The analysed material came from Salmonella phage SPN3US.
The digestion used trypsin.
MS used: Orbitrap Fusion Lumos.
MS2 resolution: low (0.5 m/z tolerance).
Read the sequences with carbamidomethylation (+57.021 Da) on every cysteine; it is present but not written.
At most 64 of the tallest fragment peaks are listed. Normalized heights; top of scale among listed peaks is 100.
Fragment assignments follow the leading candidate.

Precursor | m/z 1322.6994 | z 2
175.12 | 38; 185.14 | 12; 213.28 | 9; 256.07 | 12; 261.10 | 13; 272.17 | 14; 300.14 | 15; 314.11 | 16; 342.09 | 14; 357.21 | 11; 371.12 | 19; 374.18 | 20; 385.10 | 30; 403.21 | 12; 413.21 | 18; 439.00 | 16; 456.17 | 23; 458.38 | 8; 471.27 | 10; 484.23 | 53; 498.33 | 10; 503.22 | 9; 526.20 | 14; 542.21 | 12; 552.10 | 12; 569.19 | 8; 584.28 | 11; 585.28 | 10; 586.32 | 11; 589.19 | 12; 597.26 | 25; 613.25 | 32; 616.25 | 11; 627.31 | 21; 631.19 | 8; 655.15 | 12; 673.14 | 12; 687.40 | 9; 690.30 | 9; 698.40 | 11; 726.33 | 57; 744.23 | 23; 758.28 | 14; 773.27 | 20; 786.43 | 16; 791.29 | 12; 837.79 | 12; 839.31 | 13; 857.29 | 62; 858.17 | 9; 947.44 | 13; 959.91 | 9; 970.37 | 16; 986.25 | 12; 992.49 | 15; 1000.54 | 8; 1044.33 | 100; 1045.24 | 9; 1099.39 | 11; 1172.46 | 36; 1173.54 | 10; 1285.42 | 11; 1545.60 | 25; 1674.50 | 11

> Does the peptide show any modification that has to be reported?
Negative.

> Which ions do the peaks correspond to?
y1 +R = 175.12, y3 +LD = 403.21, y5 +GE = 589.19, y6 +T = 690.30, y7 +T = 791.29, y9 +GV = 947.44, y10 +P = 1044.33, y11 +K = 1172.46, y14 +PYI = 1545.60, y15^2 +E = 837.79, y17^2 +MI = 959.91, b2 +LA = 185.14, b3 +A = 256.07, b4 +E = 385.10, b5 +V = 484.23, b6 +L = 597.26, b7 +E = 726.33, b8 +M = 857.29, b9 +I = 970.37, b10 +E = 1099.39, y6-NH3 = 673.14, b8-H2O = 839.31, a5 = 456.17, a6 = 569.19, y7-H2O or y14^2 = 773.27, b8+i = 858.17, y10+i = 1045.24, y11+i = 1173.54

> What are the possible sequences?
LAAEVLEMIEPYIKPGVTTGELDR (prob. 0.99)

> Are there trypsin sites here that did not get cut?
No missed cleavages.

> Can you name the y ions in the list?
y1, y3, y5, y6, y7, y9, y10, y11, y14, y15 and y17.

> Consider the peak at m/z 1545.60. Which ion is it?
At m/z 1545.60 the ion is y14, which denotes the last 14 residues (PYIKPGVTTGELDR), charge 1+.

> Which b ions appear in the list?
b2, b3, b4, b5, b6, b7, b8, b9 and b10.